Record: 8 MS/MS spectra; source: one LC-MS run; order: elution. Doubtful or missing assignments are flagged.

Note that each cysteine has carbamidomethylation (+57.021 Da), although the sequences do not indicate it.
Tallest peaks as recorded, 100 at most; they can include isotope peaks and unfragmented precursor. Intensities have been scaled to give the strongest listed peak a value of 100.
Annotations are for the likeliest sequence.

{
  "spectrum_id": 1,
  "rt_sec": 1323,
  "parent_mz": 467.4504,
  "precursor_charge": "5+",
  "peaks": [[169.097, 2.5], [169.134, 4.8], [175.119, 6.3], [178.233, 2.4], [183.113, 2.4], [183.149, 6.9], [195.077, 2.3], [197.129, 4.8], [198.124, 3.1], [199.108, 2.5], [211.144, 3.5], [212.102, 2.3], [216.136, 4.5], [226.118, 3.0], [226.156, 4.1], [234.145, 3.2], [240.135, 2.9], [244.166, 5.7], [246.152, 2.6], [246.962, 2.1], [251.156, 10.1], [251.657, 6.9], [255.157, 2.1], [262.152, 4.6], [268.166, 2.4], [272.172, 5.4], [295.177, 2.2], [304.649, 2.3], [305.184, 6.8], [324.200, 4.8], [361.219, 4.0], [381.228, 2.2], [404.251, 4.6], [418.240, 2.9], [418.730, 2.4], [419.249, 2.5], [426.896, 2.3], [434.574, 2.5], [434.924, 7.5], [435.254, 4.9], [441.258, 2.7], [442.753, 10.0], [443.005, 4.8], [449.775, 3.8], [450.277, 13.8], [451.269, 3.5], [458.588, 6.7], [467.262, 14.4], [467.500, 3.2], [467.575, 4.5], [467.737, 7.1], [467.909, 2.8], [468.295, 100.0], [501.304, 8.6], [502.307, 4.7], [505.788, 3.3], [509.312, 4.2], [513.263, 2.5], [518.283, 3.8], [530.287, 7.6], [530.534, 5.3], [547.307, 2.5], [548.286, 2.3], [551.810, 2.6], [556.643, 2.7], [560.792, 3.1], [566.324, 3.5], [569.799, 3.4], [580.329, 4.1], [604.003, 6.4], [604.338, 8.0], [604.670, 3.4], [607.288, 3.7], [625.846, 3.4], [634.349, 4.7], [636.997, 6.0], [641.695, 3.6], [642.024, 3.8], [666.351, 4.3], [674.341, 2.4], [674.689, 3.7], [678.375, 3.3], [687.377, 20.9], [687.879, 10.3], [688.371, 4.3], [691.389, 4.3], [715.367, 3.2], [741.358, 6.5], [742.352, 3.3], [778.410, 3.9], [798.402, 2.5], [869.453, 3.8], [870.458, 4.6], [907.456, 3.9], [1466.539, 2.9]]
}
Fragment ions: 175.119 y1+, 198.124 b2-H2O+, 199.108 b2-NH3+, 216.136 b2+, 226.118 PGA internal, 262.152 y2+, 295.177 b3-H2O+, 361.219 y3+, 451.269 PKPGA internal, 458.588 y13+++, 518.283 y9++, 548.286 b16+++, 604.338 y5+, 674.341 y19+++, 678.375 y13-H2O++, 687.377 y13++, 687.879 y13++ isotope, 691.389 y6+, 778.410 y7+, 907.456 y8+
Sequence: SKPLAAS[+79.9663]PKPGALKESSDKVSR, 95%
Calculated mass: 2332.2152 Da
Intensity explained: 20%
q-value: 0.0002
Protein's organism: Mus musculus
Observed mass: 2332.216 Da

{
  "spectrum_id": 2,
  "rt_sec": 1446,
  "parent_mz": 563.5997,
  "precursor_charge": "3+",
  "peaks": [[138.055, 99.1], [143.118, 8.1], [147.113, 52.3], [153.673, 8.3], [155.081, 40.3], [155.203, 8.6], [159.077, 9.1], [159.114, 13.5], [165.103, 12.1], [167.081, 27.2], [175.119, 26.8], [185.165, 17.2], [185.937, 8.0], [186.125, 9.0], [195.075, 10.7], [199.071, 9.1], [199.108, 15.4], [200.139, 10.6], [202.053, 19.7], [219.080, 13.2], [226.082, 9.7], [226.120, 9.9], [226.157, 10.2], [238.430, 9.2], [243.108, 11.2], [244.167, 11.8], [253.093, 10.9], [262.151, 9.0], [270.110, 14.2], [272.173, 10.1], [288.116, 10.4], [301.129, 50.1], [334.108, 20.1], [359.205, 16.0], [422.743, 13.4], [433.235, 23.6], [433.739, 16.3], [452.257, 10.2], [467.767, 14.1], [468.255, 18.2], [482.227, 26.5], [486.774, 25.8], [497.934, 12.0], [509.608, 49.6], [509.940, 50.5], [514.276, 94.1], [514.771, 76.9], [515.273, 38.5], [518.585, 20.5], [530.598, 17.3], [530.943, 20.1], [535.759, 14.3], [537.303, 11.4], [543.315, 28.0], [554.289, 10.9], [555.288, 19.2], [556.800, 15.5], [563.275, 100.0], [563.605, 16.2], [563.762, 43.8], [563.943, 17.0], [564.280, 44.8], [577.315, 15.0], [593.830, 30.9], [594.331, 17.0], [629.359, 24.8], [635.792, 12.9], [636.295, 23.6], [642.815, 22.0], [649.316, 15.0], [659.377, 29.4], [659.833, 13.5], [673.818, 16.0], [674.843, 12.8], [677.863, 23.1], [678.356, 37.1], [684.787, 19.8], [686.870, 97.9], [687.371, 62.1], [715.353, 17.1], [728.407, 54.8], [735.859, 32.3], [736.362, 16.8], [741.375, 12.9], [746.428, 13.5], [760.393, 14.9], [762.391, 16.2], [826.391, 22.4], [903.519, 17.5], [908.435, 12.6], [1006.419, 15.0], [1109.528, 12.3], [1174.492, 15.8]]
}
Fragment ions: 147.113 y1+, 155.081 b2-CH4SO+, 219.080 b2+, 270.110 b3-CH4SO+, 334.108 b3+, 452.257 y8++, 486.774 y9-H3PO4++, 530.943 p-H3PO4+++, 535.759 y9++, 543.315 y10-H3PO4++, 577.315 y5+, 593.830 y11-H3PO4++, 594.331 y11-H3PO4++ isotope, 629.359 y12-H3PO4++, 642.815 y11++, 678.356 y12++, 686.870 y13-H3PO4++, 687.371 y13-H3PO4++ isotope, 735.859 y13++, 736.362 y13++ isotope, 760.393 y14-H3PO4++, 903.519 y8+
Sequence: AM[+15.9949]DATLS[+79.9663]PTKTETVK, 99%
Calculated mass: 1687.7740 Da
Intensity explained: 28%
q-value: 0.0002
Protein's organism: Mus musculus
Observed mass: 1687.777 Da

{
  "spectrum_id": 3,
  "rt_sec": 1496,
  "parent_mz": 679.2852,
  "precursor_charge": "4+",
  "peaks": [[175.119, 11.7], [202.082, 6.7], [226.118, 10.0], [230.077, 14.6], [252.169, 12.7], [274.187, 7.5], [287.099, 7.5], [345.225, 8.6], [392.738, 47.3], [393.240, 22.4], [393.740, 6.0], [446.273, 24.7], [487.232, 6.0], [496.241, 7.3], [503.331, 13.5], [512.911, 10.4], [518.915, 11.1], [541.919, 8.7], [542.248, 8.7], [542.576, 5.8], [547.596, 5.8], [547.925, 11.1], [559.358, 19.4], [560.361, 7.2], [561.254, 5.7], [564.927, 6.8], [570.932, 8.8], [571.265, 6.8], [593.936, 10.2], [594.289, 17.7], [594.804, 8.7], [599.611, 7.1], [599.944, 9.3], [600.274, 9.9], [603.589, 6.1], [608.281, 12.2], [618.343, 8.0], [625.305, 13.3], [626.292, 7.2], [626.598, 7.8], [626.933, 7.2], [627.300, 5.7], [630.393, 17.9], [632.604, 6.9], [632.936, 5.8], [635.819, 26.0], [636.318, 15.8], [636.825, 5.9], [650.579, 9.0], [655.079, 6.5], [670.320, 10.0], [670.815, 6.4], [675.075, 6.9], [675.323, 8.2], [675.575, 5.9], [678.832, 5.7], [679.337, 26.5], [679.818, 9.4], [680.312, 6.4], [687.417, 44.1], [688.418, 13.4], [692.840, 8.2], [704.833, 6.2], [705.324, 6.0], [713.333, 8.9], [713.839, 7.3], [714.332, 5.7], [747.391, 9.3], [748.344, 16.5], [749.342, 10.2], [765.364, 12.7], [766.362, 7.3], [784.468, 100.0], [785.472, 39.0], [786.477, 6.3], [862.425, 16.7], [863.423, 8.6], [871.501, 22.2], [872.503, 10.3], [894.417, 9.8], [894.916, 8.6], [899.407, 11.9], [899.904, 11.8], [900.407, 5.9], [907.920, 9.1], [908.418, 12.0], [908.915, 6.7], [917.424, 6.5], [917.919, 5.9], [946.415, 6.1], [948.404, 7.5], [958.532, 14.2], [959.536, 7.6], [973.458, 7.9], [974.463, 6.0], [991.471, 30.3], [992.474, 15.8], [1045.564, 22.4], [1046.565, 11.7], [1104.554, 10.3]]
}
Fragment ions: 175.119 y1+, 202.082 a2+, 230.077 b2+, 252.169 y4++, 274.187 y2+, 287.099 b3+, 487.232 y8-H2O++, 496.241 y8++, 503.331 y4+, 862.425 y7+, 863.423 y7+ isotope, 946.415 b9+, 973.458 y8-H2O+, 974.463 y8-H2O+ isotope, 991.471 y8+, 992.474 y8+ isotope, 1104.554 y9+
Sequence: NDGVKESSES[+79.9663]T[+79.9663]NTTIEDEDTKVR, 25%; or NDGVKESSES[+79.9663]TNT[+79.9663]TIEDEDTKVR, 15%; or NDGVKESSES[+79.9663]TNTT[+79.9663]IEDEDTKVR, 15%; or NDGVKESSEST[+79.9663]NT[+79.9663]TIEDEDTKVR, 10%
Too few site-determining ions to place the modification firmly.
Observed mass: 2713.112 Da

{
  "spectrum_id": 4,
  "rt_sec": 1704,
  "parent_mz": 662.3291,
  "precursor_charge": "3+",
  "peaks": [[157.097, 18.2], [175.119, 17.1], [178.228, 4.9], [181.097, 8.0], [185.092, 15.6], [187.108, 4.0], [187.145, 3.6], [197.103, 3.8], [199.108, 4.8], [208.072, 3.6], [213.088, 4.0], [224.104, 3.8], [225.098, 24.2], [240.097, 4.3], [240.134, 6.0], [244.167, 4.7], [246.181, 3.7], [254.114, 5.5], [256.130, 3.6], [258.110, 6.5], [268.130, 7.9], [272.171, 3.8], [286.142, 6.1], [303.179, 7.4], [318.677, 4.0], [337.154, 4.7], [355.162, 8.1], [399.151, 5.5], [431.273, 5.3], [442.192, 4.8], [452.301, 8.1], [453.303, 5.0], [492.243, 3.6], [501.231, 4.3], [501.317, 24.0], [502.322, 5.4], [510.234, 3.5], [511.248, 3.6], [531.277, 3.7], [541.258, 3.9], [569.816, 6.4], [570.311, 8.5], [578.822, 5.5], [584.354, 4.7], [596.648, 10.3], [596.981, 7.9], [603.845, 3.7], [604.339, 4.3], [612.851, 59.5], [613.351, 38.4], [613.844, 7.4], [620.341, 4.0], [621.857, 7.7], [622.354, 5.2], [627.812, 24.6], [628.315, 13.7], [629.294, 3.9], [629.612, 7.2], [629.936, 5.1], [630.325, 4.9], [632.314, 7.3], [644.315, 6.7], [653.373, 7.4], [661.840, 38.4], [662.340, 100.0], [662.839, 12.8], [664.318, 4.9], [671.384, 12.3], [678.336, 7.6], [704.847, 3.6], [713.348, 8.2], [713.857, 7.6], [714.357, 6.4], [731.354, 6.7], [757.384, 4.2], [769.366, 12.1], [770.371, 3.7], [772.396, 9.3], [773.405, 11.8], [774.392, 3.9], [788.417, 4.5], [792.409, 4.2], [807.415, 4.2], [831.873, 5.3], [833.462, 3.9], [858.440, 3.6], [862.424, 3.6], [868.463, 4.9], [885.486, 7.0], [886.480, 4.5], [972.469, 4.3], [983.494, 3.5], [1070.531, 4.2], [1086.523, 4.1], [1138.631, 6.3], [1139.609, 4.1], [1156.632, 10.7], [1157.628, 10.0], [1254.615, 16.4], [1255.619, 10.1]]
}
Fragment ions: 157.097 a2+, 175.119 y1+, 185.092 b2+, 268.130 b3-H2O+, 286.142 b3+, 355.162 b4-H2O+, 442.192 b5-H2O+, 501.317 y4+, 502.322 y4+ isotope, 541.258 b6-H2O+, 578.822 y11-H3PO4++, 584.354 y5-H3PO4+, 627.812 y11++, 628.315 y11++ isotope, 664.318 y5-H2O+, 671.384 y6-H3PO4+, 678.336 y12++, 704.847 y13-H2O++, 713.348 b8-H2O+, 714.357 b8-H2O+ isotope, 731.354 b8+, 769.366 y6+, 770.371 y6+ isotope, 983.494 y8+, 1070.531 y9+, 1156.632 y11-H3PO4+, 1157.628 y11-H3PO4+ isotope, 1254.615 y11+, 1255.619 y11+ isotope
Sequence: SPTSSVATPSSTIST[+79.9663]PTKR, 95%
Calculated mass: 1983.9514 Da
Intensity explained: 31%
Protein's organism: Mus musculus
Observed mass: 1983.965 Da

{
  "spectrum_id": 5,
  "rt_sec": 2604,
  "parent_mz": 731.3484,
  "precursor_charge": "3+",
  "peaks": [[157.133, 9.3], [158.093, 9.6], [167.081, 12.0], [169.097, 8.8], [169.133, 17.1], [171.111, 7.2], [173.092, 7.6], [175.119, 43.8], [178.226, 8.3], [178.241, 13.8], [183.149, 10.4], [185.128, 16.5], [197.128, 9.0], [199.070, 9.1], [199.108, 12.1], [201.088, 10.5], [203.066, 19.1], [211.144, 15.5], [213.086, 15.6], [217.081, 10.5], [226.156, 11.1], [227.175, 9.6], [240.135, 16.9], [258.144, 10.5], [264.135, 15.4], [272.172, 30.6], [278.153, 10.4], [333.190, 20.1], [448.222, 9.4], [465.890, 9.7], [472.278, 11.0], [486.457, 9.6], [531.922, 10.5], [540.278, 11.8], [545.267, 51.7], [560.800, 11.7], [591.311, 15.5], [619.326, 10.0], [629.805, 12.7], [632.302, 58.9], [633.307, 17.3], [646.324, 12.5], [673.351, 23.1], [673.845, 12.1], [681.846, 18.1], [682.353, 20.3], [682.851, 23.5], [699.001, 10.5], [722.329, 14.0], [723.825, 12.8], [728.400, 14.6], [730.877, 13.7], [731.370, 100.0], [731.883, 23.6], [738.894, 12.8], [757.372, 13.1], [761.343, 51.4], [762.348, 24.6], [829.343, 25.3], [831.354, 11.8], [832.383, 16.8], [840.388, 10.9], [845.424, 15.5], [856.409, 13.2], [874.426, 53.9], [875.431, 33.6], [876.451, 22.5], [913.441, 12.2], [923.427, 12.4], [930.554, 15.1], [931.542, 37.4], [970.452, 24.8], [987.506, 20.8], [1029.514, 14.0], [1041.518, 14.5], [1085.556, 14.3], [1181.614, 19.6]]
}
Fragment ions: 158.093 y1-NH3+, 175.119 y1+, 203.066 b2+, 264.135 y5-H2O++, 333.190 y3+, 545.267 y5+, 591.311 y11++, 632.302 y6+, 633.307 y6+ isotope, 761.343 y7+, 762.348 y7+ isotope, 856.409 y8-H2O+, 874.426 y8+, 875.431 y8+ isotope, 913.441 b9-H3PO4+, 987.506 y9+, 1181.614 y11+
Sequence: SDSQQAVKS[+79.9663]PPLLESPDASR, 75%; or SDS[+79.9663]QQAVKSPPLLESPDASR, 20%
Too few site-determining ions to place the modification firmly.
Protein's organism: Mus musculus
Observed mass: 2191.023 Da

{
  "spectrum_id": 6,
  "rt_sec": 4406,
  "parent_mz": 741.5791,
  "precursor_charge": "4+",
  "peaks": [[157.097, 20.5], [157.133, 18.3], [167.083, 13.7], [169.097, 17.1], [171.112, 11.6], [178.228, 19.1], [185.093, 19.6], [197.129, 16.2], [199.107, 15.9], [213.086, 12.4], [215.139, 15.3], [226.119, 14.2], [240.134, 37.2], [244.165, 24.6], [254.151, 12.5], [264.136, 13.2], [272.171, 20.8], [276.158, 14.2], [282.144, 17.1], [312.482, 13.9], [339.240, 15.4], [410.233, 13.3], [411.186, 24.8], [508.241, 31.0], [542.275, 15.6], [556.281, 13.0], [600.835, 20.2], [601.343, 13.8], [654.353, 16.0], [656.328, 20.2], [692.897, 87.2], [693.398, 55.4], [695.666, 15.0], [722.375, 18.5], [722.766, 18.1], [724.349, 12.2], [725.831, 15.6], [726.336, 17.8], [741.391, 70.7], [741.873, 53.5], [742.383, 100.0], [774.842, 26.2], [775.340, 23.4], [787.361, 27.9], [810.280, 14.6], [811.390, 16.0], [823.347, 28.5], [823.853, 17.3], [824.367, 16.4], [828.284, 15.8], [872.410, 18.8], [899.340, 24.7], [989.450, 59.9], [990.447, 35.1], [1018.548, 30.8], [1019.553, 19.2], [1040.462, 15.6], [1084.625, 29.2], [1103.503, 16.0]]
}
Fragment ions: 157.097 y3-H3PO4++, 171.112 a2+, 199.107 b2+, 240.134 PAA internal, 244.165 y2+, 264.136 SPP-H2O internal, 282.144 SPP internal, 411.186 ESPP internal, 508.241 PPPSE internal, 656.328 b6+, 725.831 y14-H3PO4++, 726.336 y14-H3PO4++ isotope, 787.361 b7+, 810.280 y6-H2O+, 823.347 y15++, 823.853 y15++ isotope, 828.284 y6+, 872.410 y8-H3PO4+, 899.340 y7+, 989.450 b9+, 990.447 b9+ isotope, 1040.462 y10-H3PO4+
Sequence: TPQSLEMMAIESPPPSEPAAAECQS[+79.9663]PK, 90%
Calculated mass: 2962.2800 Da
Intensity explained: 35%
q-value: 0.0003
Protein's organism: Mus musculus
Observed mass: 2962.287 Da

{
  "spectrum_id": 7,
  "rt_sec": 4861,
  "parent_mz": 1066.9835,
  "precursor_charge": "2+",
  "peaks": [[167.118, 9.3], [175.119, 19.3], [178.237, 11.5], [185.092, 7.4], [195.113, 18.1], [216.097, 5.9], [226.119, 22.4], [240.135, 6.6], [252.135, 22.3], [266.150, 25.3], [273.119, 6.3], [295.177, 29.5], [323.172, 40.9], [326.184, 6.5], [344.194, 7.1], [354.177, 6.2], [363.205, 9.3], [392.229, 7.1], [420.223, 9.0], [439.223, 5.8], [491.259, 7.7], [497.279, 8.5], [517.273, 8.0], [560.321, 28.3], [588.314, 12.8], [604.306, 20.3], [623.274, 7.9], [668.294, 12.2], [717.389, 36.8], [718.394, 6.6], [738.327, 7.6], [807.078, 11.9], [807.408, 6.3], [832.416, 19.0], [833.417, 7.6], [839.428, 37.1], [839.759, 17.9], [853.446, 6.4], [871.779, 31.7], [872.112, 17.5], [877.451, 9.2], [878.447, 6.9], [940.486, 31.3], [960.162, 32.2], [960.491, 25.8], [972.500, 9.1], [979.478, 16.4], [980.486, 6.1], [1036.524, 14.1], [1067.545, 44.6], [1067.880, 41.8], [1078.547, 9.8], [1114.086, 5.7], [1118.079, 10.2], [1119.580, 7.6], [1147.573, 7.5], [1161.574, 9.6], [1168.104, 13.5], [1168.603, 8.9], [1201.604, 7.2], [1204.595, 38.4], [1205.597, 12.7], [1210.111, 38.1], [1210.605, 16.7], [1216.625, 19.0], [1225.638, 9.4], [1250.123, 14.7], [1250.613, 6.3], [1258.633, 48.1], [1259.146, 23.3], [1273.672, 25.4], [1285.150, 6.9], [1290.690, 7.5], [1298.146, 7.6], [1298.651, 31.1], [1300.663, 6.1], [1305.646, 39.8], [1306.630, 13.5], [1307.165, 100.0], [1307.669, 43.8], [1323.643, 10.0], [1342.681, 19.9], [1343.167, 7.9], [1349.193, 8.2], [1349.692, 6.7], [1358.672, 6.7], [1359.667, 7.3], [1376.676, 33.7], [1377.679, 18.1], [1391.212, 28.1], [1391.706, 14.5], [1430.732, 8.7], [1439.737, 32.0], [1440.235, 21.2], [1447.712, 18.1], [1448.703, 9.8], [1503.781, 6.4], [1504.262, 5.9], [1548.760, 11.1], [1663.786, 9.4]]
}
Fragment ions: 175.119 y1+, 216.097 b3+, 273.119 b4+, 354.177 b5-H2O+, 517.273 y4+, 604.306 y5+, 623.274 y10++, 717.389 y6+, 718.394 y6+ isotope, 832.416 y7+, 833.417 y7+ isotope, 979.478 y8+, 980.486 y8+ isotope, 1078.547 y9+, 1147.573 y10-H3PO4+, 1204.595 y11-H3PO4+, 1205.597 y11-H3PO4+ isotope, 1305.646 y12-H3PO4+, 1376.676 y13-H3PO4+, 1377.679 y13-H3PO4+ isotope, 1447.712 y14-H3PO4+, 1448.703 y14-H3PO4+ isotope, 1548.760 y15-H3PO4+, 1663.786 y16-H3PO4+
Sequence: GTGGVDTAATGS[+79.9663]VFDISNLDR, 99%
Calculated mass: 2131.9423 Da
Intensity explained: 22%
Protein's organism: Mus musculus
Observed mass: 2131.952 Da

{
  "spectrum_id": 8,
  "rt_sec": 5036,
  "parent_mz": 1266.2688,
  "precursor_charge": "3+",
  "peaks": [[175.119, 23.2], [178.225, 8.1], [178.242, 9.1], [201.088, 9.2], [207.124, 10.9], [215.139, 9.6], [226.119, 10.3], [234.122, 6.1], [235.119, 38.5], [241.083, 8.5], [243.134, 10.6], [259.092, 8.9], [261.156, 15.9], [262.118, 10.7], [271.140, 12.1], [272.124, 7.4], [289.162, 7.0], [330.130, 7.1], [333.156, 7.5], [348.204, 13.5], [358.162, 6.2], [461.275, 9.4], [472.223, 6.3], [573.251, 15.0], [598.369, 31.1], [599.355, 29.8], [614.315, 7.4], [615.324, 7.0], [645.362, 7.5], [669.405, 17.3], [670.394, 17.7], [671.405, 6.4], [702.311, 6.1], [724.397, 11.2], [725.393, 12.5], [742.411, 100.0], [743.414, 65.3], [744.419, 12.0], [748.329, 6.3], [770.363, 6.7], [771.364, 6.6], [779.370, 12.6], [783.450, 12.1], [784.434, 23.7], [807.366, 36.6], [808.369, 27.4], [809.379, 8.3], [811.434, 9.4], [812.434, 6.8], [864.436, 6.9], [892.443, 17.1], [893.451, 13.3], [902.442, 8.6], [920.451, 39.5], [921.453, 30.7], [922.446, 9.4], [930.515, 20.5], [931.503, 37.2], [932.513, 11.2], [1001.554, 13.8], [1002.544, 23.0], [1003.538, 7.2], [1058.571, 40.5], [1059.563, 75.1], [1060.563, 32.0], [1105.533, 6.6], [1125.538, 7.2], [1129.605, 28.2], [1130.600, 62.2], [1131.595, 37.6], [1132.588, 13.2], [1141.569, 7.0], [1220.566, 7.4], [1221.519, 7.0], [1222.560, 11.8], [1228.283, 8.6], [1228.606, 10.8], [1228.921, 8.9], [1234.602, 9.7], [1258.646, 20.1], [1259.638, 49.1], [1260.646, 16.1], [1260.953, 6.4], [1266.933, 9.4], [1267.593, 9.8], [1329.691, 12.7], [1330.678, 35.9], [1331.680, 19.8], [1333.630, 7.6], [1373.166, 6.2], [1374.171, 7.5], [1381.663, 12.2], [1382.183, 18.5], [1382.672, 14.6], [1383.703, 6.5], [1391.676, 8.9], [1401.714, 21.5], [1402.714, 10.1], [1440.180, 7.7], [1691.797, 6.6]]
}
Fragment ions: 215.139 a2+, 243.134 b2+, 261.156 y2+, 272.124 PSS internal, 348.204 PHI internal, 358.162 b3+, 461.275 y4+, 573.251 b5+, 645.362 y6+, 724.397 y7-H2O+, 725.393 y7-NH3+, 742.411 y7+, 743.414 y7+ isotope, 744.419 y7+ 2nd isotope, 779.370 b14-NH3++, 807.366 b7+, 808.369 b7+ isotope, 809.379 b7+ 2nd isotope, 811.434 y8-H3PO4+, 812.434 y8-H3PO4+ isotope, 902.442 b8-H2O+, 920.451 b8+, 921.453 b8+ isotope, 1130.600 b10+, 1131.595 b10+ isotope, 1221.519 y11-NH3+, 1381.663 y25-H2O++
Sequence: IEDSQPHIPLIDDTDLEEDAALKQNSS[+79.9663]PPSSLNK, 80%; or IEDSQPHIPLIDDTDLEEDAALKQNS[+79.9663]SPPSSLNK, 10%
Too few site-determining ions to place the modification firmly.
Protein's organism: Mus musculus
Observed mass: 3795.785 Da

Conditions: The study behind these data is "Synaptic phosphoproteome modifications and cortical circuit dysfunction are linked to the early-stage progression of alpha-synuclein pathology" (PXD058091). Sample species: Mus musculus. The digest was prepared with trypsin. Instrument = Orbitrap Fusion Lumos; fragmentation = HCD.